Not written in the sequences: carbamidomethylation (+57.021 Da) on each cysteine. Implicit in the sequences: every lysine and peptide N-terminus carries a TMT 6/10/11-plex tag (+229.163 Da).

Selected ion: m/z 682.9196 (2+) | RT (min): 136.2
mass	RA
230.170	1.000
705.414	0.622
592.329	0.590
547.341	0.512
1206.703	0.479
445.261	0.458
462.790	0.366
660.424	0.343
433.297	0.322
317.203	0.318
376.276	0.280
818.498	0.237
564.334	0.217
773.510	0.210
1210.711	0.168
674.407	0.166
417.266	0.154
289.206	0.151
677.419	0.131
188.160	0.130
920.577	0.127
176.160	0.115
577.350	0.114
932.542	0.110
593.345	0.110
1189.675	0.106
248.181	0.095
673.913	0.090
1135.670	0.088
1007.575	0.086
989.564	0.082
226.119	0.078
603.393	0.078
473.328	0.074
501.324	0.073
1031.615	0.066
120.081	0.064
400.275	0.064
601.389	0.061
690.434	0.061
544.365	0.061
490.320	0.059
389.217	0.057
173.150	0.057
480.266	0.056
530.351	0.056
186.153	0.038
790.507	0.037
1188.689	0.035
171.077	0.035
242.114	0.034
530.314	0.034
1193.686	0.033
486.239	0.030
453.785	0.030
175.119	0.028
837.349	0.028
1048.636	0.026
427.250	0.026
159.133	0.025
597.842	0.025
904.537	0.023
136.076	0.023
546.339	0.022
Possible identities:
1. SQFLINGK | confident
Modified residues: only the fixed ones; Elemental formula: C57[13C]8H107N13[15N]2O16; Monoisotopic mass: 1363.8229 Da; Intensity explained: 68%; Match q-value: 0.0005; Measured neutral mass: 1363.825 Da
Assignments: [(376.276, "y1+"), (433.297, "y2+"), (547.341, "y3+"), (660.424, "y4+"), (773.510, "y5+"), (920.577, "y6+"), (1048.636, "y7+"), (317.203, "b1+"), (445.261, "b2+"), (592.329, "b3+"), (705.414, "b4+"), (818.498, "b5+"), (932.542, "b6+"), (989.564, "b7+"), (530.314, "y3-NH3+"), (1031.615, "y7-NH3+"), (427.250, "b2-H2O+"), (289.206, "a1+"), (417.266, "a2+"), (564.334, "a3+"), (677.419, "a4+"), (790.507, "a5+"), (673.913, "prec-H2O++"), (674.407, "prec-NH3++"), (389.217, "QFL internal"), (120.081, "imm(F)"), (230.170, "whole tag")]

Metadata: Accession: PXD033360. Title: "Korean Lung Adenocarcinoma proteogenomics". Origin (species): Homo sapiens. Sample conditions: material: lung tissue; clinical group: never-smoker lung adenocarcinoma without EGFR or ALK alteration; extract: tryptic peptides, high-pH reversed-phase fraction, global proteome; fraction: 22. The digesting enzyme was trypsin. Spectra were recorded on Q Exactive using HCD fragmentation.